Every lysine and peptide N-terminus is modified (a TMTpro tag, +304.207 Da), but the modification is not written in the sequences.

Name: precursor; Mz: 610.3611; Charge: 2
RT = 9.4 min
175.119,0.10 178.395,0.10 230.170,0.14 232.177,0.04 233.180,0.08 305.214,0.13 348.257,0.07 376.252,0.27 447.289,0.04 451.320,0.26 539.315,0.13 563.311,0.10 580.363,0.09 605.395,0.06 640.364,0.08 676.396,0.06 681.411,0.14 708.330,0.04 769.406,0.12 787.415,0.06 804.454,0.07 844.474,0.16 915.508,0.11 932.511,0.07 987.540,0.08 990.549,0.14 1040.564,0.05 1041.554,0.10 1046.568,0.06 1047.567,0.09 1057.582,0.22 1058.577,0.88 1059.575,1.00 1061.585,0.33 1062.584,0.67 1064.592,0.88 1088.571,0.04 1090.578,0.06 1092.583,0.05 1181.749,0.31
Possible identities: {"GSNLQQIR": "good, 90%"}
Mods: only the fixed ones
Molecular formula: C45[13C]7H91N15[15N]2O16
Theoretical neutral mass: 1218.7005 Da
Precursor mass error: +5.8 ppm
Share of listed intensity explained: 7%
Protein match: Protein SCP160 (SCP160, P06105)
Taxon: Saccharomyces cerevisiae
Stretches of unproven order: G1-N3
Identified fragments: 175.119 [y_1] | 305.214 [tag ion] | 563.311 [b_3] | 676.396 [b_4] | 804.454 [b_5] | 932.511 [b_6]

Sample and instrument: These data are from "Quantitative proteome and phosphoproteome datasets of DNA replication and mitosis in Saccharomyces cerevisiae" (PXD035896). Derived from Saccharomyces cerevisiae. Experimental condition: strain: W303; material: cells; genotype: wild type; medium: YEPD (yeast extract, peptone, glucose); method: TMT isobaric labelling. The proteins underwent trypsin digestion. Fragmentation mode: HCD.